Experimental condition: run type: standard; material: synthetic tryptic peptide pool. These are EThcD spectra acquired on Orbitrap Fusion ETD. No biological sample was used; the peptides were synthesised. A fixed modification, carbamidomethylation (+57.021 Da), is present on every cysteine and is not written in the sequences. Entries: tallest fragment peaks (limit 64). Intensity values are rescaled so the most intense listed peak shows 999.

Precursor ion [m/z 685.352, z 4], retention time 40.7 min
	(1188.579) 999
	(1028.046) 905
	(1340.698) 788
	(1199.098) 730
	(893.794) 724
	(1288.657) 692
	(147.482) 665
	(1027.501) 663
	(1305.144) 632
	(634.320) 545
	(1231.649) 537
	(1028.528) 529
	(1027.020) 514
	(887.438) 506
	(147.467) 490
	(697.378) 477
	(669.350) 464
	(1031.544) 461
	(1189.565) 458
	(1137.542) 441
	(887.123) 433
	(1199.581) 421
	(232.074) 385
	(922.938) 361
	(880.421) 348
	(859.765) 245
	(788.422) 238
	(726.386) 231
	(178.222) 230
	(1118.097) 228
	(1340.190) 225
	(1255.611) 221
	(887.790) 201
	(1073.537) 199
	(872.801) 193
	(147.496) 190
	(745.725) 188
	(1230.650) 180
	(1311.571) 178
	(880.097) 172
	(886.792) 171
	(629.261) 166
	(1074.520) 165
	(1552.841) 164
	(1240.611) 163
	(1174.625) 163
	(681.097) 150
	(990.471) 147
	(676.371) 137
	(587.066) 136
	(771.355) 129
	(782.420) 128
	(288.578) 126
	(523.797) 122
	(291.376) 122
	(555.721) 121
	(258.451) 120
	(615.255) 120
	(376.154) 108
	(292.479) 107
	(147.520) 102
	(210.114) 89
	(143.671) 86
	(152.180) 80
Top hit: M[Oxidation]DIQLDPARDDLPLM[Oxidation]ANTSHILVK (confidence 90%)
Chemical formula: C117H196N32O39S2
Share of listed intensity explained: 29%
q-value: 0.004
Observed mass: 2737.379 Da
Stretches of unproven order: M1-D2, D6-R9, D11-M15, N17-I21
Assignments: y20^2 1118.097, y20^3 745.725, y21^3 788.422, z22^2 1230.650, b3 376.154, c5 634.320, c9 1073.537, c10 1188.579, c15^2 887.438, c16^2 922.938, c21^2 1199.098, c22^2 1255.611, c23^2 1305.144, z14+H 1552.841, p-CH4SO^4 669.350, p-NH3^4 681.097